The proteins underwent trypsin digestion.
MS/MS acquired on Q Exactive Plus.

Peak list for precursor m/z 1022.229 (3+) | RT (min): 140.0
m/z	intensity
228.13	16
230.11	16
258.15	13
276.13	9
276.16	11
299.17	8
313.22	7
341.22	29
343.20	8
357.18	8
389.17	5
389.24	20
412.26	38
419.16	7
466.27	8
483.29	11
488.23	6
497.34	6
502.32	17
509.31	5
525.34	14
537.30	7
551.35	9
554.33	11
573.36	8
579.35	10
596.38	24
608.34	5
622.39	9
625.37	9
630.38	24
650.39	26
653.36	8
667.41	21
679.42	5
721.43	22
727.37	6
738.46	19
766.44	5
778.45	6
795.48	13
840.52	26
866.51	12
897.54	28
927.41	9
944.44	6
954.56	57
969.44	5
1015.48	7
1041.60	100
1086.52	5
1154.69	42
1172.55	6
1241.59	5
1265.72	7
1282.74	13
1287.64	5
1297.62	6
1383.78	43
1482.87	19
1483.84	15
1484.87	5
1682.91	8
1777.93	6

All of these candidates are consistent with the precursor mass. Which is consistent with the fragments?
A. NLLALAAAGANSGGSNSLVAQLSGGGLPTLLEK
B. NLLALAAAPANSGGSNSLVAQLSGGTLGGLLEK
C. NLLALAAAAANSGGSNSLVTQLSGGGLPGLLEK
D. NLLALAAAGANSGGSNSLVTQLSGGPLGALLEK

Best fit: D

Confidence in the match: confident, 99%
Fragment annotation: b2 = 228.13, int(TQ) = 230.11, y2-H2O = 258.15, y2 = 276.16, a3 = 313.22, b3 = 341.22, int(TQL) = 343.20, y3 = 389.24, b4 = 412.26, a5 = 497.34, y4 = 502.32, b5 = 525.34, y5 = 573.36, b6-NH3 = 579.35, b6 = 596.38, y6 = 630.38, b7-NH3 = 650.39, b7 = 667.41, b8-NH3 = 721.43, b8 = 738.46, b9-NH3 = 778.45, b9 = 795.48, y8 = 840.52, b10 = 866.51, y9 = 897.54, y10 = 954.56, y11 = 1041.60, y12 = 1154.69, y13 = 1282.74, y14 = 1383.78, y15 = 1482.87